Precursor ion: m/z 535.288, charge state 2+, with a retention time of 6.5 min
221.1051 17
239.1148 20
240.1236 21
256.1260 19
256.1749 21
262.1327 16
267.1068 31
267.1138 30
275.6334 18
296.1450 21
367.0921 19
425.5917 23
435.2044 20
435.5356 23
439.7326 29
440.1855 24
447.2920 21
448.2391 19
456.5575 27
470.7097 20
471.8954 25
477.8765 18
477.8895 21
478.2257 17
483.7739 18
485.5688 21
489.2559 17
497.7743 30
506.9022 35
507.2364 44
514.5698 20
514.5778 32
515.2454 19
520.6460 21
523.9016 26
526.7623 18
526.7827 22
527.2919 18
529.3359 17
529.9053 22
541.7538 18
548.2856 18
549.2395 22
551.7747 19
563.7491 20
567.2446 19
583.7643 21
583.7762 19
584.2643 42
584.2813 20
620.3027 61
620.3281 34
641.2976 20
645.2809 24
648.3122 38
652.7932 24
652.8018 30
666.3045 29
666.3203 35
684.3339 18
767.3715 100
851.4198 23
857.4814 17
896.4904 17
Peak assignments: 267.11 -> b2 +HE | 567.24 -> b6 | 666.32 -> b7 +V | 767.37 -> b8 +T | 448.24 -> b9^2 +K | 497.77 -> b10^2 +V | 549.24 -> b6-H2O | 648.31 -> b7-H2O | 489.26 -> b10-NH3^2 | 239.11 -> a2 | 526.76 -> precursor-NH3^2
Likeliest peptide: HEAAGTVTKVG
Estimated confidence: 98%
PTMs: none | Chemical formula: C45H76N14O16 | Explained intensity: 22% | Cleavages seen: 6 of 10 | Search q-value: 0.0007 | Observed mass: 1068.561 Da | Order not shown by the fragments: H1-E2, A3-T6

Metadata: Organism of origin: Mus musculus. Sample conditions: material: liver; extract: endogenous peptide extract. Digestion protocol: none (no protease). Instrument used: timsTOF HT.